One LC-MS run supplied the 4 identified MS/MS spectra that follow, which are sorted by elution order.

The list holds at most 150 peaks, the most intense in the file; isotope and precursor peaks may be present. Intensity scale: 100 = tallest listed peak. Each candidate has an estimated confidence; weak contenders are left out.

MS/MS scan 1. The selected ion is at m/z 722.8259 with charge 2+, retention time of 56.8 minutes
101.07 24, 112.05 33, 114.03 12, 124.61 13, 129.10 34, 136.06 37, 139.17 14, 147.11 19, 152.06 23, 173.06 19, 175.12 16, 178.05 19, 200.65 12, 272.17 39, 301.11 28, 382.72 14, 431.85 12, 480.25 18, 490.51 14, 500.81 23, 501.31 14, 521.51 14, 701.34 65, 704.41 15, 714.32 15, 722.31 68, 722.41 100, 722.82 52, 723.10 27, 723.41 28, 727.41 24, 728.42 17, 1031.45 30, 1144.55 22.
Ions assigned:
147.11: y1 +K
480.25: y4 +FAD
173.06: b2 +GD
301.11: b3 +Q
129.10: y1-18
714.32: precursor-17^2
101.07: imm. Q
Match: GDQIDNANHFADK, probability 90%

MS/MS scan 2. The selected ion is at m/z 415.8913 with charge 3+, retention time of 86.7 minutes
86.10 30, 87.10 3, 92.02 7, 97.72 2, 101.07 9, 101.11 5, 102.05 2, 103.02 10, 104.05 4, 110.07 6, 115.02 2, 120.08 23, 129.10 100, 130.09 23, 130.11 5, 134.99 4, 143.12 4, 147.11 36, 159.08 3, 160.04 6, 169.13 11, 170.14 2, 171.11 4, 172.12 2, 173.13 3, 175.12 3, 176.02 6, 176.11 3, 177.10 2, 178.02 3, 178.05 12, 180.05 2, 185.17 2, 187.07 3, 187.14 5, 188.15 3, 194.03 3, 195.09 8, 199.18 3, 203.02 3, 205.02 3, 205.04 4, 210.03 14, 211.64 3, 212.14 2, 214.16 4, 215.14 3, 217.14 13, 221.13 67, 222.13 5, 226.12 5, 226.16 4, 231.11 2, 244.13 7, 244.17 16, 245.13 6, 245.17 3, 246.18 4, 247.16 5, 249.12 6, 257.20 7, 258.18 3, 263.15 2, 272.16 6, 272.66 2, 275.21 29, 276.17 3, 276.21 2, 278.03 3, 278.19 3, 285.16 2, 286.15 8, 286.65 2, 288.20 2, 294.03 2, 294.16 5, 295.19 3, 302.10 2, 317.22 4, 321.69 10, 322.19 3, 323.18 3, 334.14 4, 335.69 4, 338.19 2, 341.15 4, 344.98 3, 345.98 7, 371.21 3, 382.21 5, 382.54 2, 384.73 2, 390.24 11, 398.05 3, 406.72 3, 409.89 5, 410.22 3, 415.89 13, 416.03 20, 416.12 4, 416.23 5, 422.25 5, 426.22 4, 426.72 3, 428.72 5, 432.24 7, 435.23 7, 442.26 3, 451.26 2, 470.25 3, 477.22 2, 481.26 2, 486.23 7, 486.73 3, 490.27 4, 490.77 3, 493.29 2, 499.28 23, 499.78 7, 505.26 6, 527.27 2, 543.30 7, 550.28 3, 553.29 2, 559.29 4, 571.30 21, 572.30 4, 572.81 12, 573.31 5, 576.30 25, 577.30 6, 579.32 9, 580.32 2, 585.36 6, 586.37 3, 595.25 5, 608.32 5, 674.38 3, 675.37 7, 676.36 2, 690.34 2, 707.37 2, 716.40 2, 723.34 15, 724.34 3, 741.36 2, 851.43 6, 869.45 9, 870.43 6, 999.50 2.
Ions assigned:
147.11: y1 +K
275.21: y2 +K
390.24: y3 +D
505.26: y4 +D
576.30: y5 +A
675.37: y6 +V
338.19: y6^2
406.72: y7^2 +H
869.45: y8 +G
435.23: y8^2
499.28: y9^2 +K
572.81: y10^2 +F
382.21: y10^3
249.12: b2 +TF
571.30: b5 +KGH
286.15: b5^2
335.69: b6^2 +V
371.21: b7^2 +A
428.72: b8^2 +D
486.23: b9^2 +D
550.28: b10^2 +K
129.10: y1-18
130.09: y1-17
257.20: y2-18
258.18: y2-17
244.13: y4-18^2
851.43: y8-18
426.22: y8-18^2
490.27: y9-18^2
231.11: b2-18
553.29: b5-18
477.22: b9-18^2
221.13: a2
543.30: a5
409.89: precursor-18^3
415.89: precursor^3
143.12: int(VA-28)
159.08: int(AD-28)
171.11: int(VA)
187.07: int(AD)
195.09: int(GH)
276.17: int(FK)
294.16: int(GHV)
302.10: int(ADD)
323.18: int(KGH)
422.25: int(KGHV)
470.25: int(FKGH)
101.11: imm. K
110.07: imm. H
120.08: imm. F
130.11: y1-18 iso1
222.13: a2 iso1
276.21: y2 iso1
286.65: b5^2 iso1
382.54: y10^3 iso1
410.22: precursor-18^3 iso1
416.23: precursor^3 iso1
426.72: y8-18^2 iso1
486.73: b9^2 iso1
490.77: y9-18^2 iso1
499.78: y9^2 iso1
572.30: b5 iso1
577.30: y5 iso1
Match: TFKGHVADDKK, probability 99%

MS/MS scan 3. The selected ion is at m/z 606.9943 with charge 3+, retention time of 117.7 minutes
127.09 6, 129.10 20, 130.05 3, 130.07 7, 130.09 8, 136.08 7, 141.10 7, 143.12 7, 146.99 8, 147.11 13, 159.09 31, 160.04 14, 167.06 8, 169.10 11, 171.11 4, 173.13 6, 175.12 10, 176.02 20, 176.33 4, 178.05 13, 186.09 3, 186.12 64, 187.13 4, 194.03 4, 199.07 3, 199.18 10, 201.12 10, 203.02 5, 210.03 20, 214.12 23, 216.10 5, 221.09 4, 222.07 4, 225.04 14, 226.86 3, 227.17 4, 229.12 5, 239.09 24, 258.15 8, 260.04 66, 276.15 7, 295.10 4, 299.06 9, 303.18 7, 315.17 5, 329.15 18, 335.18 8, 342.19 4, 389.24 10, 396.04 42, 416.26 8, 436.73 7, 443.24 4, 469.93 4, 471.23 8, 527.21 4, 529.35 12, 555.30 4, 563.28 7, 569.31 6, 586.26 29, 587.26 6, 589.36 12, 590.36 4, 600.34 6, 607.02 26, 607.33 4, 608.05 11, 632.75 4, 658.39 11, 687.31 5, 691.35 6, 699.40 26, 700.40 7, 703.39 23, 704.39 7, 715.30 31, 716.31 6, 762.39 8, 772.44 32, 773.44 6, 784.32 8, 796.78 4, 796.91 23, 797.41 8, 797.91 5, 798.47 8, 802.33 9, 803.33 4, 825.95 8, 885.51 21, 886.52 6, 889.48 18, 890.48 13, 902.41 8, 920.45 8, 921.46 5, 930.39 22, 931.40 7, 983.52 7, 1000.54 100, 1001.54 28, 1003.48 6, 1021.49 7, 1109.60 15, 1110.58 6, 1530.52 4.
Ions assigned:
147.11: y1 +K
335.18: y3 +GM
563.28: y5 +LD
691.35: y6 +Q
762.39: y7 +A
920.45: y9 +GT
1021.49: y10 +T
600.34: b6
699.40: b7 +V
798.47: b8 +V
129.10: y1-18
130.09: y1-17
1003.48: y10-18
700.40: b7 iso1
921.46: y9 iso1
Match: TGLKEAVVTGTAQLDGMK, probability 90%
Probably co-isolated: RANEDESQWNSLLEK, charge 3, m/z 606.96; its peaks: y2 276.15, b3 342.19, y3 389.24, b4 471.23, b5 586.26, y5 589.36, b6 715.30, y7 889.48, b8 930.39

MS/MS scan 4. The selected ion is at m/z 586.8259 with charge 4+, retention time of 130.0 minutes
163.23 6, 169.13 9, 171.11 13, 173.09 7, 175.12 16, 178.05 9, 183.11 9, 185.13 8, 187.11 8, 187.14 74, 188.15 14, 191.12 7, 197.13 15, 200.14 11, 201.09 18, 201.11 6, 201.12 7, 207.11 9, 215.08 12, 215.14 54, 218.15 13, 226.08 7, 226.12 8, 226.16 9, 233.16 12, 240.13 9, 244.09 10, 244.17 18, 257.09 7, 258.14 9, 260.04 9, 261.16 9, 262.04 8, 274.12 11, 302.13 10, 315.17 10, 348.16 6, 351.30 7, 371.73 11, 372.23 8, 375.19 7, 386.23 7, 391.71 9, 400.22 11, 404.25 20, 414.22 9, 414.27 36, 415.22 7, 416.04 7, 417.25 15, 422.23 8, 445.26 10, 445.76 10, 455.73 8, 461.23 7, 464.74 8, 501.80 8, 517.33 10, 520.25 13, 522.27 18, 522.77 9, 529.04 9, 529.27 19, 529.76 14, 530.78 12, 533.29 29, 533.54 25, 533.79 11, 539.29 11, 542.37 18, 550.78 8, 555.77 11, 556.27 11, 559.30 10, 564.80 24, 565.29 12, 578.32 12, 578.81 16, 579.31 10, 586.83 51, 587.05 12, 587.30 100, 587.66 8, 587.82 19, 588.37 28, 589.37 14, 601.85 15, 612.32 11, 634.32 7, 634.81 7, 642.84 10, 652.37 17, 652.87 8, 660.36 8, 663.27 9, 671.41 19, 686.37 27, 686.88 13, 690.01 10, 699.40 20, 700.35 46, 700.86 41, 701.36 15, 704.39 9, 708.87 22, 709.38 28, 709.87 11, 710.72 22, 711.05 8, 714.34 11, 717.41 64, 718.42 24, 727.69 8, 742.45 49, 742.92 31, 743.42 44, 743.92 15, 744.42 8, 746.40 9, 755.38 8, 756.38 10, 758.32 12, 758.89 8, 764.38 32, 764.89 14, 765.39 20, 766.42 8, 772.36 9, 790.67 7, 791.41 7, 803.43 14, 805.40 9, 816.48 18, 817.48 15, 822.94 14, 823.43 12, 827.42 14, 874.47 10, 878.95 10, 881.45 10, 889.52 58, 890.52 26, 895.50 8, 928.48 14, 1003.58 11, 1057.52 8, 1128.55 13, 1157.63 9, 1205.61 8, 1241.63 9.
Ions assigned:
218.15: y2 +AK
414.27: y4 +PV
542.37: y5 +K
671.41: y6 +E
742.45: y7 +A
371.73: y7^2
889.52: y8 +F
445.26: y8^2
501.80: y9^2 +L
601.85: y11^2 +EA
652.37: y12^2 +T
710.72: y20^3
533.29: y20^4
215.14: b2 +LT
928.48: b9
464.74: b9^2
200.14: y2-18
201.12: y2-17
197.13: b2-18
391.71: b8-18^2
455.73: b9-18^2
187.14: a2
586.83: precursor^4
302.13: int(TEA)
348.16: int(FAE)
415.22: int(LTEA)
188.15: a2 iso1
372.23: y7^2 iso1
445.76: y8^2 iso1
533.54: y20^4 iso1
533.79: y20^4 iso2
652.87: y12^2 iso1
711.05: y20^3 iso1
890.52: y8 iso1
Match: LTPGSKESQLTEALFAEKPVAK, probability 90%

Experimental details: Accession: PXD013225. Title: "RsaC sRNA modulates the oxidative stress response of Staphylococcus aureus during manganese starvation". Sample species: Staphylococcus aureus. The study examines how the atypical small RNA RsaC of Staphylococcus aureus controls the oxidative stress response, manganese import and nutritional immunity. Label-free proteomics compared cytoplasmic proteins of tested strains grown for 6 h in BHI or in manganese-depleted (chelex-treated) BHI with or without added MnCl2. Sample details: material: cytoplasmic proteins; method: label-free nanoLC-MS/MS. Cleaved with trypsin.